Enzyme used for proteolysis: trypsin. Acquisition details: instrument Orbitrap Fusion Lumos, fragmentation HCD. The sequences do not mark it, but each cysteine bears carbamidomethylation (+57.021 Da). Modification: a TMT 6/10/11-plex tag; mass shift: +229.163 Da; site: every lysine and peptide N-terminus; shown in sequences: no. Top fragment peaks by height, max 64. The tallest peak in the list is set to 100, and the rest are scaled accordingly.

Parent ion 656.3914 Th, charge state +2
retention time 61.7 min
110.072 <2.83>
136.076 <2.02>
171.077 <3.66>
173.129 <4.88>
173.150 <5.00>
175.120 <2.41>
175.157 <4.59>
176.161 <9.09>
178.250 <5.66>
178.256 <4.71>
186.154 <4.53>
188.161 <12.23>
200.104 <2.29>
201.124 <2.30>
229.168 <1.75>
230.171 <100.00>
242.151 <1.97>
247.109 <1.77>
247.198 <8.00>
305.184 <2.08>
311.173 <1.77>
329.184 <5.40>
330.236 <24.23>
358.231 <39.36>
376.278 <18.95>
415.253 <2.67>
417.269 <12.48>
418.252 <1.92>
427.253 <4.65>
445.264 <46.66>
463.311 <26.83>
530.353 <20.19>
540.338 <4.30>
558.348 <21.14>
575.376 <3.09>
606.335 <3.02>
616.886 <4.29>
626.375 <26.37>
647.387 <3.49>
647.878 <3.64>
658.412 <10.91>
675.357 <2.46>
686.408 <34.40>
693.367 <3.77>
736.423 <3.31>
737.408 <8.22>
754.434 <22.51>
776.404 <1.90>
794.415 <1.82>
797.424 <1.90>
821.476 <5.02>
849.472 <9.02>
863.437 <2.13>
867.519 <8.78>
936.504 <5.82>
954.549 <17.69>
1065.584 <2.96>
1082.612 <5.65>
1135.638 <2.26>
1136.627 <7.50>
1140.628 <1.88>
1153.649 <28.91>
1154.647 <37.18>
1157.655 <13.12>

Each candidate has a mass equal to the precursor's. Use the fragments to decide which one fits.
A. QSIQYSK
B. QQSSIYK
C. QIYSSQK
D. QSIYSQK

The answer is A. How many b and y ions does each candidate match? 12 for A, 4 for B, 4 for C and 8 for D.

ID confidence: 99%
Annotated peaks: y1 +K 376.278 | y2 +S 463.311 | y3 +Y 626.375 | y4 +Q 754.434 | y5 +I 867.519 | y6 +S 954.549 | b1 +Q 358.231 | b2 +S 445.264 | b3 +I 558.348 | b4 +Q 686.408 | b5 +Y 849.472 | b6 +S 936.504 | y4-H2O 736.423 | y4-NH3 737.408 | b2-H2O 427.253 | b3-H2O 540.338 | a1 330.236 | a2 417.269 | a3 530.353 | a4 658.412 | a5 821.476 | precursor-H2O++ 647.387 | precursor-NH3++ 647.878 | int. SI-CO 173.129 | int. SI 201.124 | int. IQ 242.151 | int. SIQ-H2O 311.173 | int. SIQ 329.184 | imm(Y) 136.076 | intact tag 230.171